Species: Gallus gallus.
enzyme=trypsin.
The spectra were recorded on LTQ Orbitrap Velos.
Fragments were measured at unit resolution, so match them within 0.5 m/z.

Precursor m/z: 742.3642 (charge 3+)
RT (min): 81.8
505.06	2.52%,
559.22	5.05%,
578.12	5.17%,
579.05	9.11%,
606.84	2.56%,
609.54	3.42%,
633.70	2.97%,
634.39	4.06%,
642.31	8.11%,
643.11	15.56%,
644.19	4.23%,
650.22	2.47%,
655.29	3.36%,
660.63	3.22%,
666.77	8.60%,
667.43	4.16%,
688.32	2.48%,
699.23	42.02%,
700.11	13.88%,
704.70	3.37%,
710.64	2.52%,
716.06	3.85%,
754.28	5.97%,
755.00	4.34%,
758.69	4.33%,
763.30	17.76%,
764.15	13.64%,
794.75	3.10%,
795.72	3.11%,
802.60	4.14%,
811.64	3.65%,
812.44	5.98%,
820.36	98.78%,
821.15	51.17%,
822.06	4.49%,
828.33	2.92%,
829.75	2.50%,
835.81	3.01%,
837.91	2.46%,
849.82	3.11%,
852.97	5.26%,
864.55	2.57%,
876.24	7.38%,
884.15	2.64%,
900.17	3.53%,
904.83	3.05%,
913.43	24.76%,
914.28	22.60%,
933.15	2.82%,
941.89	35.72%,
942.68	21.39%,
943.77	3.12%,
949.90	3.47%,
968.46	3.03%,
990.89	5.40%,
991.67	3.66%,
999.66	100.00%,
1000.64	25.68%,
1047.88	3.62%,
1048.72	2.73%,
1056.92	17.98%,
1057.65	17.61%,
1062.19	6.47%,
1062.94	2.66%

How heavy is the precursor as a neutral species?
2224.071 Da = 3 × (m/z − 1.00728).

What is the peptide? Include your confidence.
LDDGWNQIQFNLSDFTRR
Certainty: 99%

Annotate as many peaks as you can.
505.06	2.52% [?],
559.22	5.05% [?],
578.12	5.17% [?],
579.05	9.11% [?],
606.84	2.56% [?],
609.54	3.42% [?],
633.70	2.97% [?],
634.39	4.06% [?],
642.31	8.11% [y10++],
643.11	15.56% [?],
644.19	4.23% [?],
650.22	2.47% [?],
655.29	3.36% [?],
660.63	3.22% [?],
666.77	8.60% [b11++ or y16+++],
667.43	4.16% [?],
688.32	2.48% [?],
699.23	42.02% [y11++],
700.11	13.88% [?],
704.70	3.37% [?],
710.64	2.52% [?],
716.06	3.85% [?],
754.28	5.97% [?],
755.00	4.34% [?],
758.69	4.33% [?],
763.30	17.76% [y12++ or y6-H2O],
764.15	13.64% [?],
794.75	3.10% [?],
795.72	3.11% [?],
802.60	4.14% [?],
811.64	3.65% [?],
812.44	5.98% [?],
820.36	98.78% [y13++],
821.15	51.17% [?],
822.06	4.49% [?],
828.33	2.92% [?],
829.75	2.50% [?],
835.81	3.01% [?],
837.91	2.46% [?],
849.82	3.11% [?],
852.97	5.26% [?],
864.55	2.57% [?],
876.24	7.38% [?],
884.15	2.64% [?],
900.17	3.53% [?],
904.83	3.05% [?],
913.43	24.76% [y14++],
914.28	22.60% [?],
933.15	2.82% [?],
941.89	35.72% [y15++],
942.68	21.39% [?],
943.77	3.12% [?],
949.90	3.47% [?],
968.46	3.03% [?],
990.89	5.40% [?],
991.67	3.66% [?],
999.66	100.00% [?],
1000.64	25.68% [?],
1047.88	3.62% [?],
1048.72	2.73% [?],
1056.92	17.98% [y17++],
1057.65	17.61% [?],
1062.19	6.47% [?],
1062.94	2.66% [?]

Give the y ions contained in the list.
y10, y11, y13, y14, y15 and y17.